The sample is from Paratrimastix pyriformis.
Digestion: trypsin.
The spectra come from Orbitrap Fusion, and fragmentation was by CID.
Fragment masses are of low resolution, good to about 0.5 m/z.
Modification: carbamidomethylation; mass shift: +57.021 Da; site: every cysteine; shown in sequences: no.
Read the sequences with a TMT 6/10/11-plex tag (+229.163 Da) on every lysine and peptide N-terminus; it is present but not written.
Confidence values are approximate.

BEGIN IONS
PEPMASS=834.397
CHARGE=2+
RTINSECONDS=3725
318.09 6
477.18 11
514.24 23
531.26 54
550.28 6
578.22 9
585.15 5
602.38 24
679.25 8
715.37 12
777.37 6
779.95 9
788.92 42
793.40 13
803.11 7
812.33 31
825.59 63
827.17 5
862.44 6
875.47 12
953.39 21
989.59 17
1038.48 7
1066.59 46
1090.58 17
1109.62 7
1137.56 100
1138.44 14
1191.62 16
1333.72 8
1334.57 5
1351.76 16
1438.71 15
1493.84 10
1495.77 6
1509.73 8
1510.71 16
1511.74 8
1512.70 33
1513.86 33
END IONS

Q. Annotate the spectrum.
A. [(531.26, "y4"), (602.38, "y5"), (715.37, "y6"), (875.47, "y7"), (989.59, "y8"), (1090.58, "y9"), (1191.62, "y10"), (1351.76, "y11"), (477.18, "b2"), (578.22, "b3"), (679.25, "b4"), (793.40, "b5"), (953.39, "b6"), (1066.59, "b7"), (1137.56, "b8"), (1333.72, "b10"), (1493.84, "b11"), (318.09, "y2-NH3"), (514.24, "y4-NH3"), (550.28, "a3"), (1038.48, "a7"), (1109.62, "a8"), (825.59, "precursor-H2O^2"), (1138.44, "b8 M+1")]

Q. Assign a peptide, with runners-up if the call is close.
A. SCTTNCLAPVCR 0.99

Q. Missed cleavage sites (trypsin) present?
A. None were missed.